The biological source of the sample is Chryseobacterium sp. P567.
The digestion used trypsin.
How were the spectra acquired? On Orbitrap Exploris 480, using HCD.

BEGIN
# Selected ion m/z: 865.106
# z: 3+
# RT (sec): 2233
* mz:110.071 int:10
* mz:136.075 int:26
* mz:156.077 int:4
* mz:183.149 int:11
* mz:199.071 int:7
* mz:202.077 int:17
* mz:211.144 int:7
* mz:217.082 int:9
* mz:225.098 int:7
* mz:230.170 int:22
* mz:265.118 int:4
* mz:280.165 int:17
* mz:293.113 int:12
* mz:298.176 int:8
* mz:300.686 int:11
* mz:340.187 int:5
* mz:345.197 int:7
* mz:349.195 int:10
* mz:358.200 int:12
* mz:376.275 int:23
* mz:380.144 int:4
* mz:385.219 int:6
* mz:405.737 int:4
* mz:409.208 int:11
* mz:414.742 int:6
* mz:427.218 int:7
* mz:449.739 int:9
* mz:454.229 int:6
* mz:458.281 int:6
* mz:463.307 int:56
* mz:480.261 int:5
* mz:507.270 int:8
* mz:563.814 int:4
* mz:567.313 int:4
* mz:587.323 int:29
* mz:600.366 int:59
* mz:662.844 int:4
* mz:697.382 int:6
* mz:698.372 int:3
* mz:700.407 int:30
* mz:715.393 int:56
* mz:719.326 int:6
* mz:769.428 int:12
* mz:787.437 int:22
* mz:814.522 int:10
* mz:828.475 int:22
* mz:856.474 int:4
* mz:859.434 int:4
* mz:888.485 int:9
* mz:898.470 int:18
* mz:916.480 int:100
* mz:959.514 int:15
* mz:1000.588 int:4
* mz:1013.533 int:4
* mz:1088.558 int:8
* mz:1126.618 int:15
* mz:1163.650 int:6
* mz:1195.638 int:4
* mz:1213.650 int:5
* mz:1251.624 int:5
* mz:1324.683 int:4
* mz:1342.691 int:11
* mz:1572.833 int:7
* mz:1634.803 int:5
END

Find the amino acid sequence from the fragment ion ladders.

Precursor neutral mass is 2592.296 Da (m/z 865.106, charge state 3+).

With water plus a proton (19.018) as the starting point, the y ladder from the C-terminus reads:
y1 376.275: +357.257 = K(+229.16)
y2 463.307: +87.032 = S
y3 600.366: +137.059 = H
y4 715.393: +115.027 = tentatively D
y5 828.475: +113.082 = L/I
y6 959.514: +131.039 = M
y7 1088.558: +129.044 = E
y8 1251.624: +163.066 = Y
End of the y ladder to MH+: 1341.68 = a gap, left open

b series, reading in from the N-terminus, initial value a proton (1.007):
b1 345.197: +344.190 = D with the terminal +229.16
b2 458.281: +113.084 = L/I
b3 587.323: +129.042 = E
b4 700.407: +113.084 = L/I
b5 787.437: +87.030 = S
b6 916.480: +129.043 = E
b7 1013.533: +97.053 = P
b8 1126.618: +113.085 = L/I
b9 1213.650: +87.032 = S
b10 1342.691: +129.041 = E
b12 1634.803: +292.112 = a gap that could be E + Y

These steps get as far as [TMT6plex]-DLELSEPLSEYEML(115.027 Da)HSK[TMT6plex], leaving the gaps open. Each L may be isoleucine.

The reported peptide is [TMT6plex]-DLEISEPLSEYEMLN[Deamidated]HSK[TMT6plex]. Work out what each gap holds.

115.027 Da is N[Deamidated], whose residues add up to 115.027.
Total: 2592.303 Da calculated, 2592.296 Da from the precursor.

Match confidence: almost certain, 99%
Assigned peaks: {"376.275": "y1 +K[TMT6plex]", "463.307": "y2 +S", "600.366": "y3 +H", "300.686": "y3^2", "715.393": "y4 +N[Deamidated]", "358.200": "y4^2", "828.475": "y5 +L", "414.742": "y5^2", "959.514": "y6 +M", "480.261": "y6^2", "1088.558": "y7 +E", "1251.624": "y8 +Y", "345.197": "b1 +[TMT6plex]-D", "458.281": "b2 +L", "587.323": "b3 +E", "700.407": "b4 +I", "787.437": "b5 +S", "916.480": "b6 +E", "1013.533": "b7 +P", "1126.618": "b8 +L", "1213.650": "b9 +S", "1342.691": "b10 +E", "1634.803": "b12 +YE", "697.382": "y4-18", "698.372": "y4-17", "349.195": "y4-18^2", "405.737": "y5-18^2", "769.428": "b5-18", "898.470": "b6-18", "1195.638": "b9-18", "1324.683": "b10-18", "888.485": "a6", "859.434": "prec-17^3", "183.149": "int PL-28", "199.071": "int SE-18", "211.144": "int PL", "217.082": "int SE", "225.098": "int HS", "265.118": "int EY-28", "280.165": "int PLS-18", "293.113": "int EY", "298.176": "int PLS", "340.187": "int EPL", "380.144": "int SEY", "427.218": "int ISEP", "719.326": "int PLSEYE", "110.071": "immonium H", "136.075": "immonium Y", "230.170": "whole tag"}